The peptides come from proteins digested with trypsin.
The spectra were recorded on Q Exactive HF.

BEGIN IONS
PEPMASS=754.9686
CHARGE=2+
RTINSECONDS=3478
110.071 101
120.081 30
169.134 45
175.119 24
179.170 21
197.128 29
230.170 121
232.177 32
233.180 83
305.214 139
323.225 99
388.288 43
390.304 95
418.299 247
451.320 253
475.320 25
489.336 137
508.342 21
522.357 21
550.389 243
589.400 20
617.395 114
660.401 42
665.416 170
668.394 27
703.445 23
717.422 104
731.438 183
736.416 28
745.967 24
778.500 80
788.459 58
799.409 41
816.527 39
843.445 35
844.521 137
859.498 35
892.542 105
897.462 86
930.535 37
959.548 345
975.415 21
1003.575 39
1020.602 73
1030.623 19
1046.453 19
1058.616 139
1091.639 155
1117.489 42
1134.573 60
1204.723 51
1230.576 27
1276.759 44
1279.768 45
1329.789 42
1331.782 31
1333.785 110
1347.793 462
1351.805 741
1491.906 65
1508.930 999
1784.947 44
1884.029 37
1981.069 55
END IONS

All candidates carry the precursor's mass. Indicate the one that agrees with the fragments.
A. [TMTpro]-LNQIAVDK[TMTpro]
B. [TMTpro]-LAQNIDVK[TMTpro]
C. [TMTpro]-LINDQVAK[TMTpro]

Candidate B: [TMTpro]-LAQNIDVK[TMTpro]. Looking at matched b and y ions, we get 7 for A, 14 for B and 5 for C.

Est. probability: 99%
Peak labels: 451.320 [y1], 550.389 [y2], 665.416 [y3], 778.500 [y4], 892.542 [y5], 1020.602 [y6], 1091.639 [y7], 418.299 [b1], 489.336 [b2], 617.395 [b3], 731.438 [b4], 844.521 [b5], 959.548 [b6], 1058.616 [b7], 1003.575 [y6-NH3], 390.304 [a1], 589.400 [a3], 703.445 [a4], 816.527 [a5], 1030.623 [a7], 745.967 [precursor-H2O++], 1508.930 [precursor], 305.214 [cleaved tag]